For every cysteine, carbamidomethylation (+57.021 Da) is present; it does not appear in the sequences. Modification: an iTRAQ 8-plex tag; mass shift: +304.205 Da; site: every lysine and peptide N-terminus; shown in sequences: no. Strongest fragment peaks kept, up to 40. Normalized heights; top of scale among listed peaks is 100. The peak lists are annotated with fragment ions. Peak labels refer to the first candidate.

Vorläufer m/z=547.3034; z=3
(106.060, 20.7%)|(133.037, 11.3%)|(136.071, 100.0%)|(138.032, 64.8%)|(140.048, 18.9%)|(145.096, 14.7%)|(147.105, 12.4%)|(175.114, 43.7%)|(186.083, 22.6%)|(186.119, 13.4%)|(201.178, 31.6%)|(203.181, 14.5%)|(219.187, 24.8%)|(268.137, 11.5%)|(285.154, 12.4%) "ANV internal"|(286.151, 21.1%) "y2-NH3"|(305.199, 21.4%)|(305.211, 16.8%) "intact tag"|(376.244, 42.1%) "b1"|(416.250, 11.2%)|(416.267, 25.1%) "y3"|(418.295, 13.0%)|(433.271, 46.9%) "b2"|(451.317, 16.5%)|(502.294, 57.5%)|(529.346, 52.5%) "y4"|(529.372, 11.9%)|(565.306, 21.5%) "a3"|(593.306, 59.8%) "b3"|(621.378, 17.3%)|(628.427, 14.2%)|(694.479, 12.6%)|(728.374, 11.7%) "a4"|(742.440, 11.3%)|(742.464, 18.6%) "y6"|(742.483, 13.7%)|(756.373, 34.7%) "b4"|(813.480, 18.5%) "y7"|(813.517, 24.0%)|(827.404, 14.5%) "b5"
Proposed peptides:
1. AGCYAANVIIQR	confident, 99%
Formula: C64[13C]7H118N21[15N]O20S
Theoretical neutral mass: 1638.8819 Da
Error: +4.0 ppm
Backbone bonds with an ion: 8 of 11
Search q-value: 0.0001
Stretches of unproven order: N7-V8, I10-R12

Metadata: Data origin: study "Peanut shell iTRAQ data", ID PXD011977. Derived from Arachis hypogaea. Conditions of this sample: run type: fraction series; material: shell; extract: high-pH reversed-phase peptide fraction; itraq channels: mixed treatment conditions. Protein cleavage by trypsin. Analysis was carried out on TripleTOF 5600.